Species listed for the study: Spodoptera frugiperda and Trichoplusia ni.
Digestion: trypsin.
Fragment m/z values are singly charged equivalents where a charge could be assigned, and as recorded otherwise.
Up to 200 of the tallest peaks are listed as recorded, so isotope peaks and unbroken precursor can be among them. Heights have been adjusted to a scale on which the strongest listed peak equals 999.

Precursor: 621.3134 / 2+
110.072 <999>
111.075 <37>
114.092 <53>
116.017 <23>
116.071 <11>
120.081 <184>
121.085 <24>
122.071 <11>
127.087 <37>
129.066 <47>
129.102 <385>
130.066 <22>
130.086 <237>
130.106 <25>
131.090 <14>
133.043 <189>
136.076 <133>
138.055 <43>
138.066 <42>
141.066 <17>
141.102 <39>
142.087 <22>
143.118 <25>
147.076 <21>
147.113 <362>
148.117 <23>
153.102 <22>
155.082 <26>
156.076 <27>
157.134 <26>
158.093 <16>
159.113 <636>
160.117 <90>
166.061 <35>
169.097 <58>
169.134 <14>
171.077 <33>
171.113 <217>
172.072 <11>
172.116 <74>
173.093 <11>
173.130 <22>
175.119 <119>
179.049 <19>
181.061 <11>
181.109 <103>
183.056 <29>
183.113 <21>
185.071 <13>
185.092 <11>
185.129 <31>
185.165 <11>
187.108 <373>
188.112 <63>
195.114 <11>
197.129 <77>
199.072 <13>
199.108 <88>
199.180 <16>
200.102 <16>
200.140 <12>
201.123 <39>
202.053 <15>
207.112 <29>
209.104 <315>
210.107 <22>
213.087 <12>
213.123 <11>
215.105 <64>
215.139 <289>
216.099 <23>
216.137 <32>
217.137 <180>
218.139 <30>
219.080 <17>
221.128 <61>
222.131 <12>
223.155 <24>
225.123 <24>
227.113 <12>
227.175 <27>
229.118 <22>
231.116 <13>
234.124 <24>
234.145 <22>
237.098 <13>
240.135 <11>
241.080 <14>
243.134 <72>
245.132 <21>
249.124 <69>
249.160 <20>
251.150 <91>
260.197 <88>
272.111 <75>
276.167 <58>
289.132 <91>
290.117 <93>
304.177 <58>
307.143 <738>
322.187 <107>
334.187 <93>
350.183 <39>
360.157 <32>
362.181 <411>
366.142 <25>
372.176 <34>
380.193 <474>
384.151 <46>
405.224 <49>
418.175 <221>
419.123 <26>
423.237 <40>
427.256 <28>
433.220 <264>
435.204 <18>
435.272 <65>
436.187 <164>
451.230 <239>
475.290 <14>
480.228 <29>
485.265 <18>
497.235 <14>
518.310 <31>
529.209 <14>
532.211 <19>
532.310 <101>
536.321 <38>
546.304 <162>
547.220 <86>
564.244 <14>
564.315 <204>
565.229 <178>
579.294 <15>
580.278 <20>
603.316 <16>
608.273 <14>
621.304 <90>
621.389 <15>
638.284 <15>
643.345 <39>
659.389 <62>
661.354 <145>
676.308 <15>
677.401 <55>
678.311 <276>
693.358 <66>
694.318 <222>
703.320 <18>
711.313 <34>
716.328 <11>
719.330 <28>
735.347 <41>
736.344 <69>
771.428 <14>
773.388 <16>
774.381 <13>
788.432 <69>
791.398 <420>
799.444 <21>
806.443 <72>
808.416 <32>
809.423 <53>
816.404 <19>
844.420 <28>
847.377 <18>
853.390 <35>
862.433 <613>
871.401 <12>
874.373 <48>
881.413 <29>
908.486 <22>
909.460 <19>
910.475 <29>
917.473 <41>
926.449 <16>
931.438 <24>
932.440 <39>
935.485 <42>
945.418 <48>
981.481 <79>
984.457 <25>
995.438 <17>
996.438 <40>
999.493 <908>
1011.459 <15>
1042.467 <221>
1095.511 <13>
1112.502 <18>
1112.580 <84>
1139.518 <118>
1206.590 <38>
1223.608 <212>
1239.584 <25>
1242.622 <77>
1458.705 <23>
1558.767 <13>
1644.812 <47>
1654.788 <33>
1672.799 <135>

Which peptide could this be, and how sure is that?
ELHALLEEC(+57.02)K
Conf.: high, 99%

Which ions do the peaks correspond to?
147.113: y1
307.143: y2
436.187: y3
565.229: y4
678.311: y5
791.398: y6
862.433: y7
999.493: y8
1112.580: y9
243.134: b2
380.193: b3
451.230: b4
564.315: b5
677.401: b6
806.443: b7
935.485: b8
1095.511: b9
129.102: y1-H2O
130.086: y1-NH3
289.132: y2-H2O
290.117: y2-NH3
418.175: y3-H2O
547.220: y4-H2O
773.388: y6-H2O
844.420: y7-H2O
981.481: y8-H2O
225.123: b2-H2O
362.181: b3-H2O
433.220: b4-H2O
546.304: b5-H2O
659.389: b6-H2O
788.432: b7-H2O
917.473: b8-H2O
215.139: a2
423.237: a4
536.321: a5
157.134: AL-CO internal
181.109: HA-CO internal
185.129: AL internal
199.180: LL-CO internal
209.104: HA internal
223.155: LH-CO internal
227.175: LL internal
251.150: LH internal
322.187: LHA internal
372.176: LEE internal
419.123: EEC(+57.02) internal
427.256: ALLE internal
435.272: LHAL internal
485.265: LLEE internal
532.211: LEEC(+57.02) internal
110.072: immonium H
133.043: immonium C(cam)
111.075: immonium H isotope
130.106: y1-H2O isotope
131.090: y1-NH3 isotope
148.117: y1 isotope
210.107: HA internal isotope

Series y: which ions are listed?
y1, y2, y3, y4, y5, y6, y7, y8 and y9.